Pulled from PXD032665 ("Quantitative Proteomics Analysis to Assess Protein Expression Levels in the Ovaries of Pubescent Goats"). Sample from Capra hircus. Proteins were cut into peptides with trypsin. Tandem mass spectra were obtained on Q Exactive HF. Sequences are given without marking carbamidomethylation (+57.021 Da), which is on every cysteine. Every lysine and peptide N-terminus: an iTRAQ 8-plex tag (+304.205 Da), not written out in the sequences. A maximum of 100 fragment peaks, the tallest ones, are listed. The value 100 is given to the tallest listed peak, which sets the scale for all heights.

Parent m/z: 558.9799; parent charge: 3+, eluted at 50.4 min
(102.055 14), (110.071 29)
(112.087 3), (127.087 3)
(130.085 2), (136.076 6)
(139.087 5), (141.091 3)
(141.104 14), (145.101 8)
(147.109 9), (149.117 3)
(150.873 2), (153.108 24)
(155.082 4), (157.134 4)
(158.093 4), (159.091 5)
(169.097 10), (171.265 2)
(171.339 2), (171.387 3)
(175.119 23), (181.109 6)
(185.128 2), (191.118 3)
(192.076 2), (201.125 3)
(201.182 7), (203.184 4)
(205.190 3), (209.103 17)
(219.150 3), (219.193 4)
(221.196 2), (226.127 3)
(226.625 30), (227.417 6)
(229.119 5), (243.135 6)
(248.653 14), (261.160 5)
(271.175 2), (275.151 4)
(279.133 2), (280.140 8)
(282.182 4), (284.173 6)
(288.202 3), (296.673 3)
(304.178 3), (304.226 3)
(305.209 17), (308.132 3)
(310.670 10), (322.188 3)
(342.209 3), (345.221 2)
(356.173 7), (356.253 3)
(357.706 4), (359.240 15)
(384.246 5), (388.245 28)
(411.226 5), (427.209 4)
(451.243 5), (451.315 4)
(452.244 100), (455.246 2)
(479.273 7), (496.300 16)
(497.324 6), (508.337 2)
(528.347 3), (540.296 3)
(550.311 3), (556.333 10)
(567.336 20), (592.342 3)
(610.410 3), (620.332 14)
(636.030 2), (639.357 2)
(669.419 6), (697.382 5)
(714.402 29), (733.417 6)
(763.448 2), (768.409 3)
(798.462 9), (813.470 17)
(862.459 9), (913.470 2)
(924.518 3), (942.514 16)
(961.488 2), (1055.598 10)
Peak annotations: [(175.119, "y1"), (288.202, "y2"), (359.240, "y3"), (496.300, "y4"), (248.653, "y4(2+)"), (567.336, "y5"), (284.173, "y5(2+)"), (714.402, "y6"), (357.706, "y6(2+)"), (813.470, "y7"), (942.514, "y8"), (1055.598, "y9"), (452.244, "b1"), (620.332, "b3"), (733.417, "b4"), (862.459, "b5"), (158.093, "y1-NH3"), (271.175, "y2-NH3"), (342.209, "y3-NH3"), (479.273, "y4-NH3"), (550.311, "y5-NH3"), (697.382, "y6-NH3"), (924.518, "y8-H2O"), (669.419, "b4-CH4SO"), (798.462, "b5-CH4SO"), (592.342, "a3"), (141.104, "internal PA-CO"), (157.134, "internal AL-CO"), (169.097, "internal PA"), (181.109, "internal AH-CO"), (185.128, "internal AL"), (201.125, "internal EV-CO"), (209.103, "internal AH"), (229.119, "internal EV"), (243.135, "internal LE"), (280.140, "internal AHA"), (282.182, "internal PAL"), (322.188, "internal HAL"), (356.173, "internal FAH"), (411.226, "internal PALE"), (427.209, "internal FAHA"), (102.055, "imm. E"), (110.071, "imm. H"), (112.087, "imm. R-NH3"), (305.209, "tag ion")]
Matches:
1. M[Oxidation]PALEVFAHALR, 99%
Chemical formula: C69[13C]7H123N20[15N]O19S | Monoisotopic mass: 1673.9230 Da | Precursor mass error: -3.1 ppm | Bond coverage: 10 of 11 | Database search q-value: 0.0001 | Source protein: Heat shock protein family A (Hsp70) member 12B (HSPA12B, A0A8C2QV35)